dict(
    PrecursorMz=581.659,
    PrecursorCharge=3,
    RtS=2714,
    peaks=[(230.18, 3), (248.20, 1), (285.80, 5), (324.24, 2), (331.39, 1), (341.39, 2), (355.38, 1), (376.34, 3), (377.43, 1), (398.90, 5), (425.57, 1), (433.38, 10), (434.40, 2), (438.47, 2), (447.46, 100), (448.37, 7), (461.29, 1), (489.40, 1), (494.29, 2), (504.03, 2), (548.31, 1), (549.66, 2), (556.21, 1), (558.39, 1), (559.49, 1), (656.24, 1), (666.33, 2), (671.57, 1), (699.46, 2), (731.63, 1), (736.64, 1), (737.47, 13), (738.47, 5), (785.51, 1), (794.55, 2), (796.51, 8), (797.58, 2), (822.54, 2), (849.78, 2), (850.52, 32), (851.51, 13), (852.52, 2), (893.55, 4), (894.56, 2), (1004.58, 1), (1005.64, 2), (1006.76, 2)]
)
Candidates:
1. (tmt)-SWYAIPPEHGK(tmt) (confident)
Mods: a TMT 6/10/11-plex tag on the N-terminus and a TMT 6/10/11-plex tag on K11
Chemical formula: C77[13C]8H125N17[15N]2O20
Calculated monoisotopic mass: 1741.9557 Da
Matched intensity: 79%
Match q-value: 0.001
Precursor neutral mass: 1741.955 Da
Peak annotations:
y3++: 285.80
y1: 376.34
y1 isotope: 377.43
y5++: 398.90
y2: 433.38
y2 isotope: 434.40
y6++: 447.46
b4: 737.47
b4 isotope: 738.47
y5: 796.51
y5 isotope: 797.58
b5: 850.52
b5 isotope: 851.51
y6: 893.55
y6 isotope: 894.56

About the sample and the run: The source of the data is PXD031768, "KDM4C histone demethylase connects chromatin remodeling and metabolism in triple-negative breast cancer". Material from Homo sapiens was analysed. Conditions of this sample: extract: KDM4C chromatin immunoprecipitation (RIME). Protein digestion was performed with trypsin. MS instrument: LTQ Orbitrap Velos | fragmentation: CID. The fragment scans are low resolution (about ±0.5 m/z).